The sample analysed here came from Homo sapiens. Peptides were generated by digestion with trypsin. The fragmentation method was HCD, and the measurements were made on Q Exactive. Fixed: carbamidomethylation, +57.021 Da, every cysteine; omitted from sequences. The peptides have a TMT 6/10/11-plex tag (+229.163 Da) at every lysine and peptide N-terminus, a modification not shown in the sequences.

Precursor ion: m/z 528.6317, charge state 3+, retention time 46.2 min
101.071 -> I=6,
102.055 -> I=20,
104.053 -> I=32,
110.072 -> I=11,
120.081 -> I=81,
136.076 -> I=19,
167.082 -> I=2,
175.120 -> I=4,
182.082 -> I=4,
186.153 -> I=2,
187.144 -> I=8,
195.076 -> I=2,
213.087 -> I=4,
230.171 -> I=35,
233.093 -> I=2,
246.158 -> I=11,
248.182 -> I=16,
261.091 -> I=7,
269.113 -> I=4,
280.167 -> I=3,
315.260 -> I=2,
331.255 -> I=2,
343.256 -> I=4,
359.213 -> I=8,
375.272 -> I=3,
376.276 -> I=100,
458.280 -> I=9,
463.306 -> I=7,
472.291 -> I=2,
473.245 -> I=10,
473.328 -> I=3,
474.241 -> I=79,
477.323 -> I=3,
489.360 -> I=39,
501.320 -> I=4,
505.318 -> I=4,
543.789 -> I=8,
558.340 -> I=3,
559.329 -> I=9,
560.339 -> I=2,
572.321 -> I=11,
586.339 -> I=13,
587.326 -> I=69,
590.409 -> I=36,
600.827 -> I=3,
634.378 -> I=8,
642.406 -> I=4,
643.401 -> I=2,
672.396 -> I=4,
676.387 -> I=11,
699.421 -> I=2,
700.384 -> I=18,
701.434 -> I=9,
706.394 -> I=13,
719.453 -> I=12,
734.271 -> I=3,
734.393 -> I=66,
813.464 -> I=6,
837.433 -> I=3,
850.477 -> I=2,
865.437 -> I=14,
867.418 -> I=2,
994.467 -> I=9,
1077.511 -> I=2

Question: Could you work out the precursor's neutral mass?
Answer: 1582.873 Da, where the mass equals 3 times (m/z − 1.00728).

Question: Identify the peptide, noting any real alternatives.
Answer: {"EDIFMETLK": "99%"}

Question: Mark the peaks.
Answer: 102.055 [immonium E], 104.053 [immonium M], 120.081 [immonium F], 230.171 [cleaved tag], 261.091 [int(ME)], 359.213 [b1], 376.276 [y1], 474.241 [b2], 489.360 [y2], 559.329 [a3], 587.326 [b3], 590.409 [y3], 701.434 [y4-H2O], 706.394 [a4], 719.453 [y4], 734.393 [b4], 865.437 [b5], 1077.511 [b7-H2O]

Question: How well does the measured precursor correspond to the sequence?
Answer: +3.2 ppm, based on a calculated m/z of 528.6300.

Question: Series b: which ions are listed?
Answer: b1, b2, b3, b4 and b5.

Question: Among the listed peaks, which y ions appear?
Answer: y1, y2, y3 and y4.

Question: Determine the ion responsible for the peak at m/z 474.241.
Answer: The peak at m/z 474.241 is b2: the first 2 residues (ED), charge 1+.